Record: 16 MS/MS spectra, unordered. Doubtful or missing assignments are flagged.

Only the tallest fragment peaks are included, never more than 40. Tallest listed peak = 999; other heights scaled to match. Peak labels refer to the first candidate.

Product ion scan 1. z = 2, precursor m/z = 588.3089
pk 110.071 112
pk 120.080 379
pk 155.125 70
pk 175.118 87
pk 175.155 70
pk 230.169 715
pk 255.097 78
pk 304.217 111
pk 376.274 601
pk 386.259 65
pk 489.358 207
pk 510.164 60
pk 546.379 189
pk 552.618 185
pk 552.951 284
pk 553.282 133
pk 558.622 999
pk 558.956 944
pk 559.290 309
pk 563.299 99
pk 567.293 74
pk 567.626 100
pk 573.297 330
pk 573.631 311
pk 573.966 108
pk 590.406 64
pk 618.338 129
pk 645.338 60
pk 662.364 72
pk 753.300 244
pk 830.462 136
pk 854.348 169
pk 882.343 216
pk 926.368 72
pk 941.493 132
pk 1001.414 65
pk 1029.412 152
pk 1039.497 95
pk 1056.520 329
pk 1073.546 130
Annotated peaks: -
Rank 1: not identified

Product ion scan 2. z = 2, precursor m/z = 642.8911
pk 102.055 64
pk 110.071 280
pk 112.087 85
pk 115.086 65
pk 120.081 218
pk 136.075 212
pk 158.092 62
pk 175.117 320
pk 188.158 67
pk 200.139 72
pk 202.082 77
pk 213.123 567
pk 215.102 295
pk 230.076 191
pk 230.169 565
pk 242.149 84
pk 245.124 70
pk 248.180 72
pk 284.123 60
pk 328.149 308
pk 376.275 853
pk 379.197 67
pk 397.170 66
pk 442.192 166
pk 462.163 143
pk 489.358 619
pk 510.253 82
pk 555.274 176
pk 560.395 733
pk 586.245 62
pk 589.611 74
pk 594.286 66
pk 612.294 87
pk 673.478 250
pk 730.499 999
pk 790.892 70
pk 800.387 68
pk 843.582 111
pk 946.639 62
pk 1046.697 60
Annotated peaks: y5 (730.499); y1 (376.275); y3 (560.395); y2 (489.358); b2 (213.123); cleaved tag (230.169); b3 (328.149); int VD (215.102); y4 (673.478); int DN (230.076); b5 (555.274); b4 (442.192); y6 (843.582); b6 (612.294); int GLA (242.149); int DN-CO (202.082); b6-H2O (594.286)
Rank 1: (+42.01)-AVDNIGLALK(+229.16)
Match probability: 0.99

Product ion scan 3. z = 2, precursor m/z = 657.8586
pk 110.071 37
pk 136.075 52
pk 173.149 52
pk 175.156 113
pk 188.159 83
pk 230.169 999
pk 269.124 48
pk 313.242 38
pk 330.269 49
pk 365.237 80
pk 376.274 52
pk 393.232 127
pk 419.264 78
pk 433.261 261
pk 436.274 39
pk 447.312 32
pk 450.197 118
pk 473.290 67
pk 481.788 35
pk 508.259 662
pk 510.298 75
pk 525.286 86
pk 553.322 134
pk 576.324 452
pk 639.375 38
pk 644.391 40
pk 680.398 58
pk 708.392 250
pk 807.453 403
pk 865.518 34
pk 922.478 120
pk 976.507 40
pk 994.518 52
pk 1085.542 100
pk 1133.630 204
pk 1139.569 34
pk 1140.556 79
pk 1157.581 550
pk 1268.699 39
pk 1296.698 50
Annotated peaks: -
Rank 1: none found

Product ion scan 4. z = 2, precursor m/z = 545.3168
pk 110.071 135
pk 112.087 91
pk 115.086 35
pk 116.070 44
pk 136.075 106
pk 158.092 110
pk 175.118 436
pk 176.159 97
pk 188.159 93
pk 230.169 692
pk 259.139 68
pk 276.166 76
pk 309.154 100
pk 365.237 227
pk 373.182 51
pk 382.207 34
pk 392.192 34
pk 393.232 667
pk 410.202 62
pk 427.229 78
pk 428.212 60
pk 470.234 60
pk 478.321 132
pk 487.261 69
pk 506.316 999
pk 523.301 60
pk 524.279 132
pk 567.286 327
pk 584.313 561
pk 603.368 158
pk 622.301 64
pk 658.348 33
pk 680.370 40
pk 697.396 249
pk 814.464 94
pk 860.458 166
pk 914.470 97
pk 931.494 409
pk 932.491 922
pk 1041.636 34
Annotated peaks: b2 (506.316); cleaved tag (230.169); b1 (393.232); y5 (584.313); y1 (175.118); y5-NH3 (567.286); y6 (697.396); a1 (365.237); b3 (603.368); a2 (478.321); y1-NH3 (158.092); imm(Y) (136.075); int PPN (309.154); b5 (814.464); imm(R-NH3) (112.087); y2 (276.166); y4 (487.261); y2-NH3 (259.139); int PPNT (410.202); y4-NH3 (470.234); y3-NH3 (373.182); y6-NH3 (680.370)
Rank 1: (+229.16)-YLPPNTR
Match probability: 0.80
Other possibilities: other (confidence 0.20)

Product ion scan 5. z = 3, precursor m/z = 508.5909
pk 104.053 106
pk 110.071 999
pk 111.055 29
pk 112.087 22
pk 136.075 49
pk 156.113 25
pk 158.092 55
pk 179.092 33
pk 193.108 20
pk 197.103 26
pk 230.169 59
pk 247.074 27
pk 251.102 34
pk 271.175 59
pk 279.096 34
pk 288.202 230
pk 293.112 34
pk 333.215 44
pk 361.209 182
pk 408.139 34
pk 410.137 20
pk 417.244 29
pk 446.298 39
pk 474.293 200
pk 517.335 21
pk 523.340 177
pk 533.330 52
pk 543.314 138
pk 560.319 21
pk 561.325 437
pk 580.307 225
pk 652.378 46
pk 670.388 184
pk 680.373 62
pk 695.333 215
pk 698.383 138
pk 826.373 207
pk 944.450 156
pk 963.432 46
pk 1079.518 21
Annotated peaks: y2 (288.202); b2 (474.293); b1 (361.209); imm(M) (104.053); y2-NH3 (271.175); cleaved tag (230.169); y1-NH3 (158.092); a1 (333.215); a2 (446.298); imm(R-NH3) (112.087)
Rank 1: (+229.16)-MLGMGMEEQLR
Match probability: 0.35
Other possibilities: other (confidence 0.65)

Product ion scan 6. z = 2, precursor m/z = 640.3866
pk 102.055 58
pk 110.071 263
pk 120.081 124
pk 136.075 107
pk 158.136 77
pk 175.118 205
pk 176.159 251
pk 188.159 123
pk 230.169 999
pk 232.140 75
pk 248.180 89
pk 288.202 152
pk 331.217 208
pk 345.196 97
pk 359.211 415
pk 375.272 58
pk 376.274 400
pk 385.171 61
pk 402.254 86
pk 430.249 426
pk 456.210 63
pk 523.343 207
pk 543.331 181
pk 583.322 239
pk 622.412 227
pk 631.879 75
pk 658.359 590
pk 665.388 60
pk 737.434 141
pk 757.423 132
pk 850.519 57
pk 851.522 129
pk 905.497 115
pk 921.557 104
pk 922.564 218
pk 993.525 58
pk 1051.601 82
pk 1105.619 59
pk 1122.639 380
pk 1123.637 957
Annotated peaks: cleaved tag (230.169); b4 (658.359); b2 (430.249); b1 (359.211); y1 (376.274); y3 (622.412); a1 (331.217); y2 (523.343); b3 (543.331); y4 (737.434); b5 (757.423); imm(F) (120.081); y6 (921.557); a2 (402.254); imm(E) (102.055); y5 (850.519)
Rank 1: (+229.16)-EAIDVFK(+229.16)
Match probability: 0.95

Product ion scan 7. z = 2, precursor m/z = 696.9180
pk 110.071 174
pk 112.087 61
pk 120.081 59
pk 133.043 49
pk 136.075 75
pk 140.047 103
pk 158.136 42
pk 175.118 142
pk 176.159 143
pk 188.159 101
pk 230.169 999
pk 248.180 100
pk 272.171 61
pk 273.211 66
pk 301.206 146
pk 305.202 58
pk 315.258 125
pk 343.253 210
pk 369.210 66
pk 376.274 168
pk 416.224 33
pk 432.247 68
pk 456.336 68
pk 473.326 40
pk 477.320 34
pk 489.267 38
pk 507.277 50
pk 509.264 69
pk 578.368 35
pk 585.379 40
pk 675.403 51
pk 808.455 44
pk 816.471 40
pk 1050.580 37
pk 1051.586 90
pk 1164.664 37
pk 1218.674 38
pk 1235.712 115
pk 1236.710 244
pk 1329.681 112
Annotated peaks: cleaved tag (230.169); b1 (343.253); y1 (376.274); a1 (315.258); b2 (456.336); y5 (808.455); b3 (585.379); y7 (1050.580); y3 (578.368); y2 (477.320)
Rank 1: (+229.16)-LIETETTK(+229.16)
Match probability: 0.90

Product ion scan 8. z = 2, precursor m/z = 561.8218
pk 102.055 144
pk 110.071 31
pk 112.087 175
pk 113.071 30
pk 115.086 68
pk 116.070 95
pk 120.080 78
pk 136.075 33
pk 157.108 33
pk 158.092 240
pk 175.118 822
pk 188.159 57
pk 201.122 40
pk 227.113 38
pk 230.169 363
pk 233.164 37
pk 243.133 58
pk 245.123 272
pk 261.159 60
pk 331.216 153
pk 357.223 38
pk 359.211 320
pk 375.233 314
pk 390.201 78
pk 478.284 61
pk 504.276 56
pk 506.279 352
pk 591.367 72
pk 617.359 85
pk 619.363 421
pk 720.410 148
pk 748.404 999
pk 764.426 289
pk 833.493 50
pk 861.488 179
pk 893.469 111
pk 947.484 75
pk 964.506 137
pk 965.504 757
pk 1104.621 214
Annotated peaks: b4 (748.404); y1 (175.118); b3 (619.363); cleaved tag (230.169); b2 (506.279); b1 (359.211); y3 (375.233); y6 (764.426); y2-NH3 (245.123); y1-NH3 (158.092); b5 (861.488); imm(R-NH3) (112.087); a1 (331.216); a4 (720.410); imm(E) (102.055); y5 (617.359); int FLE (390.201); imm(F) (120.080); a3 (591.367); a2 (478.284); int FL (261.159); int LE (243.133); y4 (504.276); a5 (833.493); int IS (201.122); y3-H2O (357.223); int FL-CO (233.164); y1-H2O (157.108)
Rank 1: (+229.16)-EFLEISR
Match probability: 0.95

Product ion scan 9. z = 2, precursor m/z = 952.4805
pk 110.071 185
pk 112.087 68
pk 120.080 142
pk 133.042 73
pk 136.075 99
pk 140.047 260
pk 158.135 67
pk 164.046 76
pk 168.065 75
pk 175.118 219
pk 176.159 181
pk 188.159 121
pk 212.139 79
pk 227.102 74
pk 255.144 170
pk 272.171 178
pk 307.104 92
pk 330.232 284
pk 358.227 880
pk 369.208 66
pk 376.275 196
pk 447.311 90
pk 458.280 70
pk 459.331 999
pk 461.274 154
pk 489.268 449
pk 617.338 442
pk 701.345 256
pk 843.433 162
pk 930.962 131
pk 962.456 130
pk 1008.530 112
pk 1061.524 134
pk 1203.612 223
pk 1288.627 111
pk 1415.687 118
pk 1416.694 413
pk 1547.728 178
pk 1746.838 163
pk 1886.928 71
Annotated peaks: b1 (358.227); b2 (489.268); y5 (617.338); a1 (330.232); b4 (701.345); y11 (1203.612); y1 (175.118); y2 (272.171); y2-NH3 (255.144); y7 (843.433); a2 (461.274); imm(F) (120.080); b8 (1061.524); b7 (962.456); y13 (1415.687); int PE (227.102); imm(R-NH3) (112.087)
Rank 1: (+229.16)-QMPDGGFVPEPFTPR
Match probability: 0.98

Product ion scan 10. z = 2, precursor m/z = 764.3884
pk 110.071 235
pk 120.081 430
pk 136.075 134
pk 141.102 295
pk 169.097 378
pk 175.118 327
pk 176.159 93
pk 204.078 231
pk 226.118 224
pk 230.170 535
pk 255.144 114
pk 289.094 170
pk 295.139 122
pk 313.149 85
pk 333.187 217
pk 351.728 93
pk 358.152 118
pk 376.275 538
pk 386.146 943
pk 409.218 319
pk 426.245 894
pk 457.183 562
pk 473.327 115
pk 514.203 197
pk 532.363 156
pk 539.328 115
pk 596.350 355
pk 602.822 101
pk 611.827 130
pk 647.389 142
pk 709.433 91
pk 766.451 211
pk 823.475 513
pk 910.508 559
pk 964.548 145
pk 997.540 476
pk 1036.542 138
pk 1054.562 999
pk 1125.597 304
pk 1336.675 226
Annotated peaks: -
Rank 1: none found

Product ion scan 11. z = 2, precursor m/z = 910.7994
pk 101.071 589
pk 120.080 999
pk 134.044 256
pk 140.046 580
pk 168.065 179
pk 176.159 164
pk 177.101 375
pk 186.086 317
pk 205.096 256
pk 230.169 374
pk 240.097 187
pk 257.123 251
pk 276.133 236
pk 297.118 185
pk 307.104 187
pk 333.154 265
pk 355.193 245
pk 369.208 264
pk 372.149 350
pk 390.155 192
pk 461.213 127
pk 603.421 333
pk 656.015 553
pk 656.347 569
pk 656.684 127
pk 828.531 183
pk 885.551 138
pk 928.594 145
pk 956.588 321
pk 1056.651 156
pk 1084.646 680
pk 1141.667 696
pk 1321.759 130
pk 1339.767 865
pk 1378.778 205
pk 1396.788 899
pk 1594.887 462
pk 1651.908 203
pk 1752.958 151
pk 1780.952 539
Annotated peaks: -
Rank 1: unknown

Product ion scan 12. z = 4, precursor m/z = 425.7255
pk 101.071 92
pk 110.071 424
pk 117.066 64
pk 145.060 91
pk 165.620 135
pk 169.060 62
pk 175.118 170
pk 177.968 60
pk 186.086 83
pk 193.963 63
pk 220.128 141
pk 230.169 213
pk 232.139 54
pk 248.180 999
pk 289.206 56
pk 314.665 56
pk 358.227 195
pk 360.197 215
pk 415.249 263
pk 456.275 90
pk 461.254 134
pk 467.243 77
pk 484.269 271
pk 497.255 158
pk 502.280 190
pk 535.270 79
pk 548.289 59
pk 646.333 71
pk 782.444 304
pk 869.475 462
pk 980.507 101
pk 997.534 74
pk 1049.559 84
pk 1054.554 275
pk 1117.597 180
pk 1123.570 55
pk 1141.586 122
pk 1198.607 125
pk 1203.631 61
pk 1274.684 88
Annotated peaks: -
Rank 1: unassigned

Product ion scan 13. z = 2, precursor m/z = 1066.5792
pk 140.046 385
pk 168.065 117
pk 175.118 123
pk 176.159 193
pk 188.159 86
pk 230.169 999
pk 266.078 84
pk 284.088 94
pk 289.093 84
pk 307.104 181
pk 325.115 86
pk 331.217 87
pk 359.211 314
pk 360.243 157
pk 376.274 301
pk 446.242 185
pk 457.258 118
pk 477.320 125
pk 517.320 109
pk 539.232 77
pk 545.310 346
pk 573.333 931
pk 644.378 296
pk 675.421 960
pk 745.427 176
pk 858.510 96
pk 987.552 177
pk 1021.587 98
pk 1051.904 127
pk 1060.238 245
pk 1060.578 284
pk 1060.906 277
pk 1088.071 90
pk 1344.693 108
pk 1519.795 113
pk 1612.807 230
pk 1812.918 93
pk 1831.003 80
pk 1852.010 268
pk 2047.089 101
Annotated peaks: -
Rank 1: unknown

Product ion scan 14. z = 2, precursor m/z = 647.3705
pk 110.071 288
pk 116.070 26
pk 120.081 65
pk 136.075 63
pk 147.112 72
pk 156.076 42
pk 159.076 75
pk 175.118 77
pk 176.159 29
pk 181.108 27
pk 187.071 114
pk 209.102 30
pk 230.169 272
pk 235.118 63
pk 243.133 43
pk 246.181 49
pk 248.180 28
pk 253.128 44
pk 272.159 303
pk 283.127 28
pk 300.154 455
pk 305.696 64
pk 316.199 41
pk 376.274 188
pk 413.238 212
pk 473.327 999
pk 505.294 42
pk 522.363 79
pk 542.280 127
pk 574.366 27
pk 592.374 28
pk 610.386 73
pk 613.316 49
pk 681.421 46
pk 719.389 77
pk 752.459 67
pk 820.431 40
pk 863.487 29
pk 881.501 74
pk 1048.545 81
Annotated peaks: -
Rank 1: unidentified

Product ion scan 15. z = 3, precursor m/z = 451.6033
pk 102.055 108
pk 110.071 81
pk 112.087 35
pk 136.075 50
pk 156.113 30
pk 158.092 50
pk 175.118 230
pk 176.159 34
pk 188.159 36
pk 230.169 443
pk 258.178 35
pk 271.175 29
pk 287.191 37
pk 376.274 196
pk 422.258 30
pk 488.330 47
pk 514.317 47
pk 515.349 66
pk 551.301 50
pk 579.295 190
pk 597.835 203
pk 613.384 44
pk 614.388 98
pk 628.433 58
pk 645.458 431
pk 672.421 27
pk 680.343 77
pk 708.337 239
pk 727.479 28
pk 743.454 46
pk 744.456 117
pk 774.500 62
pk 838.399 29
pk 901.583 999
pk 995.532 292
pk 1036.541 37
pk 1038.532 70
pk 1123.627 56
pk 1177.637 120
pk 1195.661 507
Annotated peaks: cleaved tag (230.169); y3 (645.458); b4 (708.337); y1 (376.274); b3 (579.295); imm(E) (102.055); a4 (680.343); y2-NH3 (515.349); y4 (774.500); y3-NH3 (628.433); a3 (551.301); imm(Y) (136.075); b1 (287.191); imm(R-NH3) (112.087); y2-NH3++ (258.178); a2 (422.258)
Rank 1: (+229.16)-GYEELRK(+229.16)
Match probability: 0.70
Other possibilities: other (confidence 0.30)

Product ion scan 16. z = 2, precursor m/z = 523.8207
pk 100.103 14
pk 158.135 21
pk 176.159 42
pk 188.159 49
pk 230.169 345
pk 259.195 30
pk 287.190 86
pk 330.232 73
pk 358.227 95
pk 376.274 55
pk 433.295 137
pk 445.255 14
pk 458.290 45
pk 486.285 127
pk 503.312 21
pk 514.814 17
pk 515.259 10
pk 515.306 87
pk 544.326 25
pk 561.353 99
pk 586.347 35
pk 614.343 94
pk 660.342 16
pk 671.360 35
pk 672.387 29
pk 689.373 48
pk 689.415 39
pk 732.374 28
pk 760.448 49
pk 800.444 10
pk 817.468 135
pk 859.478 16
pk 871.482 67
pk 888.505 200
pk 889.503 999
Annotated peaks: -
Rank 1: not identified

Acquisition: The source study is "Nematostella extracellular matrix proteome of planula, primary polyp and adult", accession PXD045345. Taxonomy: Nematostella vectensis. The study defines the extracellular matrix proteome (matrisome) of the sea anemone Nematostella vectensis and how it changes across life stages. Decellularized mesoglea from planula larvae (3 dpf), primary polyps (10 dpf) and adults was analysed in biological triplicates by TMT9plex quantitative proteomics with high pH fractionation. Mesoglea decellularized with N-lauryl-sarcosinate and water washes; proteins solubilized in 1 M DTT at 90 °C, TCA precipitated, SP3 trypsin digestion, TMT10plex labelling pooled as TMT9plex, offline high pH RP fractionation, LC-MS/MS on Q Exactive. Protein digestion was performed with trypsin. Spectra were acquired on Q Exactive.